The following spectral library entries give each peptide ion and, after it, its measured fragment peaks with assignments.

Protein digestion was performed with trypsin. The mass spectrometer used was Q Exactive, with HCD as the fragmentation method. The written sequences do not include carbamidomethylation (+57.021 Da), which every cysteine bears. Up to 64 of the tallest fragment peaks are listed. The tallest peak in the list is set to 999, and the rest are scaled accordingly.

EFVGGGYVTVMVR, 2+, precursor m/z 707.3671
    mz:101.072 ab:131
    mz:102.056 ab:124 [a1]
    mz:104.053 ab:80 [M immonium]
    mz:110.072 ab:123
    mz:120.081 ab:638 [F immonium]
    mz:129.103 ab:251 [int(VG-CO)]
    mz:130.065 ab:66
    mz:130.087 ab:64
    mz:136.076 ab:389 [Y immonium]
    mz:143.118 ab:116
    mz:147.113 ab:99
    mz:155.082 ab:87
    mz:157.097 ab:100 [int(VG)]
    mz:157.134 ab:116
    mz:159.077 ab:64
    mz:159.092 ab:112
    mz:169.097 ab:94
    mz:169.134 ab:76
    mz:171.113 ab:77
    mz:173.129 ab:91 [int(VT-CO)]
    mz:175.119 ab:434 [y1]
    mz:185.129 ab:125
    mz:185.165 ab:102
    mz:186.088 ab:67
    mz:187.108 ab:78
    mz:187.144 ab:69
    mz:197.129 ab:102
    mz:199.181 ab:75
    mz:201.124 ab:280 [int(VT)]
    mz:213.160 ab:87
    mz:215.140 ab:130
    mz:217.137 ab:309
    mz:226.119 ab:98
    mz:228.134 ab:65
    mz:229.118 ab:82
    mz:231.114 ab:183
    mz:242.150 ab:118
    mz:243.132 ab:102
    mz:244.093 ab:66
    mz:244.130 ab:65
    mz:245.133 ab:93
    mz:249.124 ab:756 [a2]
    mz:259.109 ab:188 [b2-H2O]
    mz:261.157 ab:81
    mz:277.118 ab:686 [b2]
    mz:330.183 ab:80 [int(VMV)]
    mz:358.177 ab:138 [b3-H2O]
    mz:383.231 ab:128
    mz:405.228 ab:138 [y3]
    mz:406.207 ab:80
    mz:504.299 ab:82 [y4]
    mz:529.241 ab:98 [b6-H2O]
    mz:605.345 ab:342 [y5]
    mz:704.415 ab:317 [y6]
    mz:776.437 ab:125
    mz:867.480 ab:126 [y7]
    mz:889.526 ab:89
    mz:924.500 ab:179 [y8]
    mz:942.504 ab:96
    mz:981.520 ab:289 [y9]
    mz:988.595 ab:73
    mz:1038.541 ab:999 [y10]
    mz:1137.609 ab:274 [y11]
    mz:1169.562 ab:92
Estimated probability: 99%

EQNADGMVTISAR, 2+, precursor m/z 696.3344
    mz:102.056 ab:218 [a1]
    mz:120.081 ab:410
    mz:129.066 ab:292
    mz:129.102 ab:264
    mz:130.087 ab:84
    mz:136.076 ab:112
    mz:147.077 ab:149
    mz:147.113 ab:114
    mz:148.061 ab:111
    mz:158.092 ab:117 [y1-NH3]
    mz:175.119 ab:258 [y1]
    mz:186.087 ab:140 [int(NA)]
    mz:201.123 ab:86 [int(VT)]
    mz:212.102 ab:112
    mz:213.160 ab:144
    mz:215.139 ab:184 [int(TI)]
    mz:219.149 ab:479
    mz:240.098 ab:579 [b2-H2O]
    mz:241.081 ab:163 [b2-NH3]
    mz:243.134 ab:140
    mz:244.093 ab:226 [int(ADG)]
    mz:244.130 ab:86
    mz:245.113 ab:223
    mz:246.156 ab:97 [y2]
    mz:247.144 ab:227
    mz:258.109 ab:300 [b2]
    mz:261.091 ab:90
    mz:301.116 ab:98 [int(NAD)]
    mz:333.188 ab:574 [y3]
    mz:337.114 ab:146
    mz:354.141 ab:771 [b3-H2O]
    mz:372.149 ab:92 [b3]
    mz:376.187 ab:151
    mz:391.161 ab:202
    mz:400.189 ab:178
    mz:425.178 ab:357 [b4-H2O]
    mz:446.272 ab:212 [y4]
    mz:471.209 ab:144
    mz:479.189 ab:109
    mz:492.754 ab:130
    mz:541.280 ab:356
    mz:547.320 ab:727 [y5]
    mz:580.198 ab:120
    mz:597.224 ab:230 [b6-H2O]
    mz:646.389 ab:639 [y6]
    mz:667.392 ab:189
    mz:678.321 ab:94
    mz:687.320 ab:109
    mz:777.435 ab:200 [y7]
    mz:824.414 ab:235
    mz:825.405 ab:84
    mz:830.467 ab:83
    mz:833.359 ab:145
    mz:834.451 ab:943 [y8]
    mz:858.469 ab:81
    mz:904.399 ab:232
    mz:923.499 ab:177
    mz:949.476 ab:999 [y9]
    mz:1017.479 ab:128
    mz:1020.512 ab:388 [y10]
    mz:1081.557 ab:115
    mz:1134.556 ab:649 [y11]
    mz:1146.527 ab:280
    mz:1273.593 ab:96
Estimated probability: 99%

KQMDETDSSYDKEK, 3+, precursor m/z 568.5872
    mz:129.093 ab:46
    mz:129.102 ab:999 [y1-H2O]
    mz:130.086 ab:126 [y1-NH3]
    mz:136.075 ab:346 [Y immonium]
    mz:147.076 ab:105 [int(SS-CO)]
    mz:147.113 ab:260 [y1]
    mz:167.081 ab:57
    mz:171.077 ab:42
    mz:175.071 ab:60 [int(SS)]
    mz:175.119 ab:170
    mz:209.104 ab:46
    mz:217.082 ab:146 [int(TD)]
    mz:223.107 ab:124
    mz:226.118 ab:57
    mz:239.150 ab:128 [b2-H2O]
    mz:240.134 ab:230 [b2-NH3]
    mz:244.130 ab:54 [int(DK)]
    mz:245.077 ab:222 [int(DE)]
    mz:257.160 ab:98 [b2]
    mz:258.144 ab:113 [y2-H2O]
    mz:276.101 ab:135
    mz:276.154 ab:133 [y2]
    mz:279.098 ab:47 [int(YD)]
    mz:341.145 ab:46
    mz:341.673 ab:123 [y5(2+)]
    mz:344.161 ab:94
    mz:385.190 ab:182 [y6(2+)]
    mz:388.201 ab:121 [b3]
    mz:404.250 ab:331 [y3]
    mz:428.706 ab:392 [y7(2+)]
    mz:486.212 ab:116
    mz:496.301 ab:105
    mz:503.229 ab:264 [b4]
    mz:519.279 ab:341 [y4]
    mz:536.239 ab:56 [int(YDKE)]
    mz:537.242 ab:62
    mz:552.225 ab:57
    mz:556.910 ab:106
    mz:562.582 ab:168 [p-H2O(3+)]
    mz:562.913 ab:206 [p-NH3(3+)]
    mz:615.245 ab:48 [b5-NH3]
    mz:632.270 ab:319 [b5]
    mz:633.281 ab:43
    mz:658.778 ab:40 [y11(2+)]
    mz:682.341 ab:505 [y5]
    mz:698.280 ab:47
    mz:715.306 ab:167 [b6-H2O]
    mz:715.794 ab:48
    mz:724.296 ab:144 [y12(2+)]
    mz:733.318 ab:164 [b6]
    mz:769.371 ab:461 [y6]
    mz:770.362 ab:144
    mz:770.812 ab:115 [b13-NH3(2+)]
    mz:771.304 ab:57
    mz:779.322 ab:249 [b13(2+)]
    mz:788.315 ab:54
    mz:825.320 ab:51
    mz:831.320 ab:56 [b7-NH3]
    mz:848.347 ab:409 [b7]
    mz:856.402 ab:519 [y7]
    mz:935.384 ab:122 [b8]
    mz:971.436 ab:295 [y8]
    mz:1072.474 ab:64 [y9]
    mz:1300.500 ab:57 [b11]
Estimated probability: 99%

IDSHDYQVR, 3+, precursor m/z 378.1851
    mz:84.045 ab:55 [Q-NH3 immonium]
    mz:84.081 ab:83
    mz:86.097 ab:778 [L/I immonium]
    mz:88.040 ab:43 [D immonium]
    mz:101.071 ab:35 [Q immonium]
    mz:102.055 ab:46
    mz:104.053 ab:344
    mz:106.049 ab:29
    mz:109.040 ab:30
    mz:110.072 ab:201 [H immonium]
    mz:112.087 ab:30 [R-NH3 immonium]
    mz:115.087 ab:31
    mz:120.081 ab:105
    mz:129.102 ab:142
    mz:130.069 ab:87
    mz:132.081 ab:116
    mz:133.043 ab:32
    mz:136.076 ab:115 [Y immonium]
    mz:143.118 ab:41
    mz:146.097 ab:42
    mz:147.113 ab:41
    mz:148.061 ab:99
    mz:158.093 ab:53 [y1-NH3]
    mz:159.077 ab:33
    mz:173.092 ab:39
    mz:175.090 ab:176
    mz:175.120 ab:296 [y1]
    mz:183.113 ab:48
    mz:185.165 ab:37
    mz:186.123 ab:44
    mz:187.144 ab:36
    mz:201.123 ab:61 [a2]
    mz:203.085 ab:69
    mz:203.118 ab:999
    mz:225.099 ab:39
    mz:231.113 ab:293
    mz:253.093 ab:29
    mz:257.181 ab:43
    mz:272.172 ab:105
    mz:274.189 ab:36 [y2]
    mz:287.640 ab:28
    mz:288.203 ab:48
    mz:307.129 ab:162
    mz:320.716 ab:264
    mz:340.125 ab:41 [int(DSH)]
    mz:370.209 ab:36
    mz:400.267 ab:29
    mz:402.244 ab:39 [y3]
    mz:409.201 ab:209 [y6(2+)]
    mz:452.715 ab:92 [y7(2+)]
    mz:455.153 ab:30 [int(DSHD)]
    mz:457.250 ab:31
    mz:480.204 ab:32
    mz:481.208 ab:37
    mz:501.225 ab:44 [y8-H2O(2+)]
    mz:510.232 ab:173 [y8(2+)]
    mz:544.283 ab:47
    mz:551.242 ab:165
    mz:552.245 ab:187
    mz:556.321 ab:41
    mz:565.310 ab:116 [y4]
    mz:622.279 ab:162
    mz:623.282 ab:251
    mz:680.336 ab:218 [y5]
Estimated probability: 99%

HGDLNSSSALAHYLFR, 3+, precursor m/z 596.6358
    mz:129.102 ab:355
    mz:136.076 ab:222 [Y immonium]
    mz:148.061 ab:230
    mz:158.101 ab:214
    mz:159.091 ab:179
    mz:165.102 ab:102
    mz:173.129 ab:219
    mz:175.119 ab:366 [y1]
    mz:183.113 ab:103
    mz:187.108 ab:326
    mz:197.128 ab:147
    mz:200.139 ab:185
    mz:201.124 ab:310
    mz:203.121 ab:999
    mz:228.134 ab:246
    mz:231.116 ab:303
    mz:233.165 ab:279
    mz:240.135 ab:198
    mz:243.134 ab:124
    mz:249.124 ab:161
    mz:261.124 ab:102
    mz:261.160 ab:253
    mz:279.101 ab:320
    mz:333.118 ab:138
    mz:353.217 ab:118
    mz:368.199 ab:280 [y5(2+)]
    mz:378.202 ab:150
    mz:385.258 ab:199
    mz:403.718 ab:114 [y6(2+)]
    mz:426.186 ab:126 [b9-H2O(2+)]
    mz:435.270 ab:127 [y3]
    mz:474.267 ab:139
    mz:498.343 ab:177
    mz:533.291 ab:123
    mz:537.241 ab:109 [b5]
    mz:539.286 ab:105
    mz:545.340 ab:133
    mz:573.334 ab:117
    mz:579.292 ab:105
    mz:598.335 ab:377 [y4]
    mz:613.370 ab:183
    mz:630.359 ab:443
    mz:648.317 ab:237
    mz:712.434 ab:125
    mz:735.395 ab:418 [y5]
    mz:761.405 ab:327
    mz:780.331 ab:136 [b8-H2O]
    mz:806.431 ab:396 [y6]
    mz:807.897 ab:111
    mz:816.434 ab:162
    mz:818.473 ab:331
    mz:841.493 ab:165
    mz:860.444 ab:116
    mz:869.372 ab:270 [b9]
    mz:874.481 ab:152
    mz:917.485 ab:169
    mz:919.518 ab:198 [y7]
    mz:931.561 ab:282
    mz:961.520 ab:771
    mz:963.515 ab:131
    mz:1053.497 ab:154 [b11]
    mz:1060.587 ab:103
    mz:1078.594 ab:114
    mz:1079.563 ab:102
Estimated probability: 99%